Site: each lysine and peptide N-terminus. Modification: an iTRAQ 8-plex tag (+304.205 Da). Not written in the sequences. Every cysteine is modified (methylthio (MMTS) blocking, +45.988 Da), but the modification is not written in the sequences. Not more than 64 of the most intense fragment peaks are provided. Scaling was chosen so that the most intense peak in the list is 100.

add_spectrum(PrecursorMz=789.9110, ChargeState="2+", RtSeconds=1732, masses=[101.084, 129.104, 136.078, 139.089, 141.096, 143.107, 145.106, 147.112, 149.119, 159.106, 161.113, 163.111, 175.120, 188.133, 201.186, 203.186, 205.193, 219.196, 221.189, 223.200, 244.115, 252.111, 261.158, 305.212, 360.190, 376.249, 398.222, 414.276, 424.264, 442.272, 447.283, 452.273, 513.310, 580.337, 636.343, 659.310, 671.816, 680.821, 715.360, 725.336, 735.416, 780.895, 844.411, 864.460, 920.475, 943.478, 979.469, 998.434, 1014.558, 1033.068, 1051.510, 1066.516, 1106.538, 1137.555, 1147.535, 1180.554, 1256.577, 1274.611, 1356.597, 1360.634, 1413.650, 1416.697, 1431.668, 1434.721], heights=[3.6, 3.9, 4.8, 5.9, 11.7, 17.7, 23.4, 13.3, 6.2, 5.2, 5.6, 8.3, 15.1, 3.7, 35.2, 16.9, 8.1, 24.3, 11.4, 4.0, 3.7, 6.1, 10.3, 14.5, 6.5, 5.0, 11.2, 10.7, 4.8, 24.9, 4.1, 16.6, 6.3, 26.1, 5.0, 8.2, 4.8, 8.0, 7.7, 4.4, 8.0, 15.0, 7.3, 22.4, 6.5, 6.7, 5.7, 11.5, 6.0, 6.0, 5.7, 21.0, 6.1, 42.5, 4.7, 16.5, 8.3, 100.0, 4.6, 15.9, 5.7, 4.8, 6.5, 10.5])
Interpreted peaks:
y1+ +R: 175.120
y5+: 636.343
y6+ +V: 735.416
y7+ +E: 864.460
y9+ +SD: 1066.516
y10+ +A: 1137.555
b1+ +H: 442.272
b2+ +A: 513.310
b4+ +SD: 715.360
b5+ +E: 844.411
b6+ +V: 943.478
b7+ +Y: 1106.538
a1+: 414.276
imm Y: 136.078
whole tag: 305.212
Sequences that fit: {"HASDEVYLGQR": "secure, 99%"}
Mods: only the fixed ones | Molecular formula: C61[13C]7H107N20[15N]O22 | Monoisotopic mass: 1577.8105 Da | Intensity explained: 27% | Bonds covered: 7 of 10 | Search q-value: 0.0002 | Measured neutral mass: 1577.807 Da

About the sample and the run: The study covers Lupinus albus and Lupinus mutabilis. Conditions of this sample: material: embryonic axes; time: 96 h in vitro culture; medium: Heller medium. Digested with trypsin. These spectra were measured on Q Exactive.